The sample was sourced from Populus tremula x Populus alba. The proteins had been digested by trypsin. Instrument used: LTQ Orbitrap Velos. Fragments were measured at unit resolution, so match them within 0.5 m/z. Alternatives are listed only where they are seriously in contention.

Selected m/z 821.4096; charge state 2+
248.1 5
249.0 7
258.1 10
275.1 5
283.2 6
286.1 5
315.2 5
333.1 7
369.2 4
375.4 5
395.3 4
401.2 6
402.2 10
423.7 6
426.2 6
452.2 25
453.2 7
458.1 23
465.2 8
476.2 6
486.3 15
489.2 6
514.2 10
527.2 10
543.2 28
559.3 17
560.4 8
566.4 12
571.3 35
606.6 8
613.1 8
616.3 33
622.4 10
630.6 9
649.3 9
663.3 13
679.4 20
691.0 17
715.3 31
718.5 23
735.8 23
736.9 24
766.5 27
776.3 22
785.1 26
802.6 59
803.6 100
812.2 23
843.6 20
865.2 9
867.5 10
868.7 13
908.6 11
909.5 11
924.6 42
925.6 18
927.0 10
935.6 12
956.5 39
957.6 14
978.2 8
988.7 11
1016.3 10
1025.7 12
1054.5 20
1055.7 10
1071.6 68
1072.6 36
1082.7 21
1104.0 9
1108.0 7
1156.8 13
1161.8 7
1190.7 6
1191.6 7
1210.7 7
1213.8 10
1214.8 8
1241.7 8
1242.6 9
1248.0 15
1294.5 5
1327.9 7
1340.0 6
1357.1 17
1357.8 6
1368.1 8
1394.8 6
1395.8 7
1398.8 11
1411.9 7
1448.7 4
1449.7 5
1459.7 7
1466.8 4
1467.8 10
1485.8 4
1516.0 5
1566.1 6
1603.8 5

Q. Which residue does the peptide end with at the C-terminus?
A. That is lysine (K).

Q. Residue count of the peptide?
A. 16 residues long.

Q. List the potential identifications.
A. [Carbamidomethyl]-VEDGIFGTSGGIGFTK (strong)

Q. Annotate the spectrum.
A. 248.1 -> y2, 258.1 -> a2, 286.1 -> b2, 395.3 -> y3, 401.2 -> b3, 452.2 -> y4, 453.2 -> y4 M+1, 458.1 -> b4, 543.2 -> a5, 571.3 -> b5, 622.4 -> y6, 679.4 -> y7, 718.5 -> b6, 766.5 -> y8, 867.5 -> y9, 924.6 -> y10, 925.6 -> y10 M+1, 1054.5 -> y11-NH3, 1055.7 -> y11-NH3 M+1, 1071.6 -> y11, 1072.6 -> y11 M+1, 1190.7 -> b12, 1241.7 -> y13, 1394.8 -> b14, 1467.8 -> y15-H2O or a15, 1485.8 -> y15